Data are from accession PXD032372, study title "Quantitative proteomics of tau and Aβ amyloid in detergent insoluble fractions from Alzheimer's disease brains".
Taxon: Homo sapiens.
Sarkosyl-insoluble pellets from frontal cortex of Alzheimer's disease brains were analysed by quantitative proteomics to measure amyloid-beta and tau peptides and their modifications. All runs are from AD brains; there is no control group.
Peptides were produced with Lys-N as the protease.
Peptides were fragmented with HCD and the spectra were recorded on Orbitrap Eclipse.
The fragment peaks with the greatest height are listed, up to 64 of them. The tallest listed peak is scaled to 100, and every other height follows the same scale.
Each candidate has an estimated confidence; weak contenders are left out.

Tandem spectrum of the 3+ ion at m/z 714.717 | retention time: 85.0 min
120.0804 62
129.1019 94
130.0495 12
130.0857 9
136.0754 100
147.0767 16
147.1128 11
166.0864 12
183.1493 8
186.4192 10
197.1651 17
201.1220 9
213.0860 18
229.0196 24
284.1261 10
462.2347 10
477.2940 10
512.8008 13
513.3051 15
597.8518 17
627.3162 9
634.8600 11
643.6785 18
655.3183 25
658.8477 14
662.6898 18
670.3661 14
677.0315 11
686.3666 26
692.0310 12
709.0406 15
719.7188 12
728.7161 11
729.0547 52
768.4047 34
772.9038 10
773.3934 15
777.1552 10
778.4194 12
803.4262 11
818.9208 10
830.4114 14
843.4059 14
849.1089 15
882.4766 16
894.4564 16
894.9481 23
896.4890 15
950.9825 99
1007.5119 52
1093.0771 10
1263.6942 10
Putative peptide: KILQDIDRELDLVERESA
Assignment confidence: 90%
Chemical formula: C91H156N26O33; Calculated monoisotopic mass: 2141.1328 Da; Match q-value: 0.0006; Protein: Protein piccolo (PCLO, Q9Y6V0); Species: Homo sapiens; Measured neutral mass: 2141.129 Da
Fragment ions:
* 462.23 = y4
* 803.43 = y7
* 658.85 = y11 2+
* 772.90 = y13 2+
* 830.41 = y14 2+
* 894.46 = y15 2+
* 950.98 = y16 2+
* 1007.51 = y17 2+
* 670.37 = b11 2+
* 709.04 = prec-NH3 3+